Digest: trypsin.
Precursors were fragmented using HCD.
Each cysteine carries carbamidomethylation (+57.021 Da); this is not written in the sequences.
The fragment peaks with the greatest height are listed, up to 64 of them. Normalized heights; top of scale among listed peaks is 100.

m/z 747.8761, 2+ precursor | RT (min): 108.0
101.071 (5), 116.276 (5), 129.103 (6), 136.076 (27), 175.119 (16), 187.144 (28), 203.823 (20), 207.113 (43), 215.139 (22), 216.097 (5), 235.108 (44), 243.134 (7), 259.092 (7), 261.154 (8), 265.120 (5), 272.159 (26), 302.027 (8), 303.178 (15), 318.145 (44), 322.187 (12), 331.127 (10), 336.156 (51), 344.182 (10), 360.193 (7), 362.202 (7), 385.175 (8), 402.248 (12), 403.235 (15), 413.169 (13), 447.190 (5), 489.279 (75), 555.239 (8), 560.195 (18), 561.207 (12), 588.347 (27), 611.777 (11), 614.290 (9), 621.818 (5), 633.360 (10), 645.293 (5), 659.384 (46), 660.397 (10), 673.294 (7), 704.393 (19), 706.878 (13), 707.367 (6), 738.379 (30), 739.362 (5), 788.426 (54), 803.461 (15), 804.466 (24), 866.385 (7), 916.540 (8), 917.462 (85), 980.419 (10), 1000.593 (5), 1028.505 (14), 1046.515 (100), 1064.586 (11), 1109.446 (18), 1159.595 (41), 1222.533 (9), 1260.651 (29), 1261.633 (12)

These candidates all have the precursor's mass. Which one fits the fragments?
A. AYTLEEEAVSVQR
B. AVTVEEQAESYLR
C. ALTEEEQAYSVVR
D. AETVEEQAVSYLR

A

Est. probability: 99%
Annotated peaks:
175.119,y1
303.178,y2
402.248,y3
489.279,y4
588.347,y5
659.384,y6
788.426,y7
917.462,y8
1046.515,y9
1159.595,y10
1260.651,y11
235.108,b2
336.156,b3
1028.505,y9-H2O
621.818,y11-H2O²⁺
318.145,b3-H2O
207.113,a2
739.362,parent-NH3²⁺
187.144,int. TL-CO
215.139,int. TL
243.134,int. LE
259.092,int. EE
265.120,int. YT
344.182,int. TLE
101.071,imm Q
136.076,imm Y
Another precursor seems to contribute: QSDVM[Oxidation]IVAGTLTNK (2+, m/z 746.89): b2 216.097, y2 261.154, b3 331.127, y3 362.202, y6 633.360, y7 704.393, y8 803.461